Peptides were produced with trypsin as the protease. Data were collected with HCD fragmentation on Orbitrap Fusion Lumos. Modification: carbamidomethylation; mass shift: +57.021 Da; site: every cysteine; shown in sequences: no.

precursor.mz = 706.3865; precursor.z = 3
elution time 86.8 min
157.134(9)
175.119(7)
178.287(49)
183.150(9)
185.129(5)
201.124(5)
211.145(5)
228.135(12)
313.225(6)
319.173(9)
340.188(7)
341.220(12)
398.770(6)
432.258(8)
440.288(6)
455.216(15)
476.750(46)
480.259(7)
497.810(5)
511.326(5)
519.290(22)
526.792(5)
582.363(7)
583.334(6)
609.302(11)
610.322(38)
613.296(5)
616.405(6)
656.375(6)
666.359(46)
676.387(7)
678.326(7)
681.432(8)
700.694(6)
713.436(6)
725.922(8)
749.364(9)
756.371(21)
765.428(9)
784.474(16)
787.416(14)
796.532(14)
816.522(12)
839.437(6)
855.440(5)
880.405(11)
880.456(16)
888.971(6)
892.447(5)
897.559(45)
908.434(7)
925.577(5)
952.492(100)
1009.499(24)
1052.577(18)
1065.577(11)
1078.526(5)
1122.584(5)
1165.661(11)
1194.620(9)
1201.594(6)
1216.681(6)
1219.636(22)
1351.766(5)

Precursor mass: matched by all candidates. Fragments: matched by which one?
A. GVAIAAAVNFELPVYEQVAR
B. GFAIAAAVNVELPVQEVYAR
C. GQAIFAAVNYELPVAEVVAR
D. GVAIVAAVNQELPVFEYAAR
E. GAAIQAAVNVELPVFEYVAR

D, which is GVAIVAAVNQELPVFEYAAR.

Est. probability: 99%
Marked peaks: y1 at 175.12 | y4 at 480.26 | y5 at 609.30 | y6 at 756.37 | y7 at 855.44 | y8 at 952.49 | y8++ at 476.75 | y9 at 1065.58 | y10 at 1194.62 | y15++ at 839.44 | y16++ at 888.97 | b3 at 228.14 | b4 at 341.22 | b5 at 440.29 | b6 at 511.33 | b7 at 582.36 | b8 at 681.43 | b11 at 1052.58 | b12 at 1165.66 | y16-NH3++ at 880.46 | a4 at 313.23 | int(ELP) at 340.19
Probably mixed in: RVGETLMIGDEVTVTVLGVK, charge 3, m/z 706.06; its peaks: y6 at 616.41 | b6 at 656.38 | b7 at 787.42 | y8 at 816.52 | b11 at 1201.59 | y12 at 1216.68